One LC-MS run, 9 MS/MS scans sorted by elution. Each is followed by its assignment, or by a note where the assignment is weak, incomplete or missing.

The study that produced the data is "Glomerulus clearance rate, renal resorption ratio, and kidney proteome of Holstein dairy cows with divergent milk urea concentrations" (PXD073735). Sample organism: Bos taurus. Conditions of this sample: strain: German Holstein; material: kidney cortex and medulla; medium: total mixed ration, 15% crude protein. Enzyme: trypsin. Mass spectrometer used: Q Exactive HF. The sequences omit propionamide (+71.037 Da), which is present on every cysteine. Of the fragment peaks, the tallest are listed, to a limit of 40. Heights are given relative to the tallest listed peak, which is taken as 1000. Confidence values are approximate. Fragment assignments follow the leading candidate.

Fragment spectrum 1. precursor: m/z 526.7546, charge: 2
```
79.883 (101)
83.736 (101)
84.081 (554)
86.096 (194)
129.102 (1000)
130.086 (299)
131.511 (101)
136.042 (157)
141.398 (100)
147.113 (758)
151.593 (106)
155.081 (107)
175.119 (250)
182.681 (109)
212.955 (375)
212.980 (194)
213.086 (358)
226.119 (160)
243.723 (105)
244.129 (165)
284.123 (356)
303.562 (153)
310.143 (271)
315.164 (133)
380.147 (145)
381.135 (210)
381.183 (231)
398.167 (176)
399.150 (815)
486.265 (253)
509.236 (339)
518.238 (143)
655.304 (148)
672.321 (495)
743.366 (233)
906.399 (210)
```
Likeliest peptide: unassigned

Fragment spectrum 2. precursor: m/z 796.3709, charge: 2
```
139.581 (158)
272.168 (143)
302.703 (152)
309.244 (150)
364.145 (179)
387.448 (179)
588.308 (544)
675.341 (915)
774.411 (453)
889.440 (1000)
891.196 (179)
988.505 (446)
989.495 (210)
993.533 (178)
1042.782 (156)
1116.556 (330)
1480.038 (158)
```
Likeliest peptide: unassigned
Seems to contain ions of: DSSGQQVDVSPTSQR/2 at m/z 795.87, with y5 (588.308) | y6 (675.341) | y7 (774.411) | y8 (889.440) | y9 (988.505)

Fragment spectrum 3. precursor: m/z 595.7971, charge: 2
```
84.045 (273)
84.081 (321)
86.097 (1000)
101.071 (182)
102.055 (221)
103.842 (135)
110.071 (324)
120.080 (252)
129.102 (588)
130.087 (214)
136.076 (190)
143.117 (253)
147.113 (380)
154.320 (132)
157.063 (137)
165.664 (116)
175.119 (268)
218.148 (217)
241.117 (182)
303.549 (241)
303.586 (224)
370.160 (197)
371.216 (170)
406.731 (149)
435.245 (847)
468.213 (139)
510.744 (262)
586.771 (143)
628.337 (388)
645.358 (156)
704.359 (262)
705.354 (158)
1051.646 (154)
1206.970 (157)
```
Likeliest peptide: unassigned

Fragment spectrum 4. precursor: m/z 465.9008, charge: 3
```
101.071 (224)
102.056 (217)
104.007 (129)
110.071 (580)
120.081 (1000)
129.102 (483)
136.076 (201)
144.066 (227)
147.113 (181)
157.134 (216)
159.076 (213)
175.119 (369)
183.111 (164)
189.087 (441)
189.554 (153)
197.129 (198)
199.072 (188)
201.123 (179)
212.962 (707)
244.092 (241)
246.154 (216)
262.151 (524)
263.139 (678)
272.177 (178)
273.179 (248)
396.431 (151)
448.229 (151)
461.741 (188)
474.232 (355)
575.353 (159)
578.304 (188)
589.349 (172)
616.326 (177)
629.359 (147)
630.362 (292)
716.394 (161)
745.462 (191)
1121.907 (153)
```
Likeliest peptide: none found

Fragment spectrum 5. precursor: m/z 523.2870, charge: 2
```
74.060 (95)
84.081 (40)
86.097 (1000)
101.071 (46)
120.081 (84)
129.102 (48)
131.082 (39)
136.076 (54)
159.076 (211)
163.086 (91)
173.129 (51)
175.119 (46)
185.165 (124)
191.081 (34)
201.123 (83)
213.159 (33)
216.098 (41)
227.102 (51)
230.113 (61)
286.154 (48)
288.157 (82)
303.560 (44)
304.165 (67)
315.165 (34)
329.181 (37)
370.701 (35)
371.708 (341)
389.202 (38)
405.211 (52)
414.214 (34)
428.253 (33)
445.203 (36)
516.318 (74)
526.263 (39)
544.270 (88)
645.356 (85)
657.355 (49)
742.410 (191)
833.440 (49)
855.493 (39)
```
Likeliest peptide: none found

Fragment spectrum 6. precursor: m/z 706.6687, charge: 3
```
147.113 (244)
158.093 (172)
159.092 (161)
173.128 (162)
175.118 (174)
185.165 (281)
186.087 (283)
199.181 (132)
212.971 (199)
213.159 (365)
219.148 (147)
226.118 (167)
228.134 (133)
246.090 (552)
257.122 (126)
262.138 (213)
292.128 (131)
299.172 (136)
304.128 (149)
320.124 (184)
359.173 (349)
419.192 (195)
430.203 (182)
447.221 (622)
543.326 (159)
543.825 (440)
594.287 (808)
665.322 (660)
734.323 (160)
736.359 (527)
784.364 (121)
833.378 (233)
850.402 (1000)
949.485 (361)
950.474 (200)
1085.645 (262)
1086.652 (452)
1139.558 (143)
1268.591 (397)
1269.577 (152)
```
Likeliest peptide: none found

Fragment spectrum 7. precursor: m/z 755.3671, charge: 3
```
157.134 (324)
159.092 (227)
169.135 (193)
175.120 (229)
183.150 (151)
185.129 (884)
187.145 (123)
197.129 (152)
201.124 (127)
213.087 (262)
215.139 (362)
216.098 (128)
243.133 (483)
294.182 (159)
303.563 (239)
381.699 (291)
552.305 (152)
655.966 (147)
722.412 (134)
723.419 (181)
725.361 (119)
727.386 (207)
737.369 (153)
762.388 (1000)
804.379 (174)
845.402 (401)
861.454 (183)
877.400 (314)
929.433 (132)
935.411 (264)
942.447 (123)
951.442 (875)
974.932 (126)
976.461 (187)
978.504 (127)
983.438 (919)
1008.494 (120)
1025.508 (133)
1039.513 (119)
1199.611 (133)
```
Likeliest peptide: unidentified

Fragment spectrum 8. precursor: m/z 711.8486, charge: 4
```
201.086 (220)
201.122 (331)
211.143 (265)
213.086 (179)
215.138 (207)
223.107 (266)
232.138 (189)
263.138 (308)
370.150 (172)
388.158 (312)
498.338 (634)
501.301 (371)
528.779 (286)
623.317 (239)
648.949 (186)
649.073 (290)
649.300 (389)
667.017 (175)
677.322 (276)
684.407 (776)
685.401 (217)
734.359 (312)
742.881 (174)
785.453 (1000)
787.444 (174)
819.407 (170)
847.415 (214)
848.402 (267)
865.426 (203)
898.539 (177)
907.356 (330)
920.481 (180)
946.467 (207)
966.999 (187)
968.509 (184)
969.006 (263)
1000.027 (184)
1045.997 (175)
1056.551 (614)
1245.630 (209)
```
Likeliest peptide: unidentified

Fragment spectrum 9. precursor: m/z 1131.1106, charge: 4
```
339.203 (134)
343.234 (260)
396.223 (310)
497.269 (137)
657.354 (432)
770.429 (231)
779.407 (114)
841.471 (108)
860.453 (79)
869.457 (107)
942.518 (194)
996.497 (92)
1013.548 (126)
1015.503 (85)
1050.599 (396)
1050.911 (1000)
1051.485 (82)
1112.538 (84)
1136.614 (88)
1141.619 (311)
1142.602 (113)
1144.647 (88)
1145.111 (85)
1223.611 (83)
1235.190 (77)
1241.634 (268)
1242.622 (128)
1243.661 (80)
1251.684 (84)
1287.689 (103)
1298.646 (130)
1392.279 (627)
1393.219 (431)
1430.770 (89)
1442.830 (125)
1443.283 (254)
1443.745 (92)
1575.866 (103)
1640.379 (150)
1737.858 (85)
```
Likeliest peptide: unassigned